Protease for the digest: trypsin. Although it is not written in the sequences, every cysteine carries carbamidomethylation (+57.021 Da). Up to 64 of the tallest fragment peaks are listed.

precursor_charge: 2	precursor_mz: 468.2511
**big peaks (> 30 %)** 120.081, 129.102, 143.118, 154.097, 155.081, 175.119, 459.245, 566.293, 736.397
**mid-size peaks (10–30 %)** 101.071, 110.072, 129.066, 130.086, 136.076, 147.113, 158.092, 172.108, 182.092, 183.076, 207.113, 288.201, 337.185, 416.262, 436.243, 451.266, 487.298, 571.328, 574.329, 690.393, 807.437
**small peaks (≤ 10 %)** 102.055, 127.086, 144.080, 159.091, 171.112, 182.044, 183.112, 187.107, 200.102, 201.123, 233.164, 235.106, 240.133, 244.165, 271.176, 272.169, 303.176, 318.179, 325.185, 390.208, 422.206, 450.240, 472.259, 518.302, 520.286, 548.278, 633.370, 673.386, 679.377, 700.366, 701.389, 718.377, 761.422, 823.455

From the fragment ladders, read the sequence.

Precursor m/z 468.2511 at 2+ works out to 934.488 Da neutral mass.

Take water plus a proton (19.018) as the start and read the y series from the C-terminus:
y1 175.119: +156.101 = R
y2 288.201: +113.082 = L/I
y3 451.266: +163.065 = Y
y4 566.293: +115.027 = maybe D
y5 679.377: +113.084 = L/I
y6 736.397: +57.020 = G
y7 807.437: +71.040 = A
Interval from the last y ion to the full peptide (MH+): 128.06 = Q

These singly charged ions give only part of the sequence: QAGL<115.027>YLR. Mass does not tell L from I, so L stands for either.

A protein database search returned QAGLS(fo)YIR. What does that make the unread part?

- S(fo): calculated 115.027, observed 115.027
The peptide's calculated mass is 934.487 Da.

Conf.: fairly high, 90%
Fragment matches:
a1 101.071
internal-AG 129.066
imm Y 136.076
internal-GL-CO 143.118
y1-NH3 158.092
internal-GL 171.112
a2 172.108
y1 175.119
b2-H2O 182.092
b2-NH3 183.076
b2 200.102
y2-NH3 271.176
y2 288.201
y3 451.266
p-H2O 2+ 459.245
y4-H2O 548.278
y4 566.293
y5 679.377
y6 736.397
y7 807.437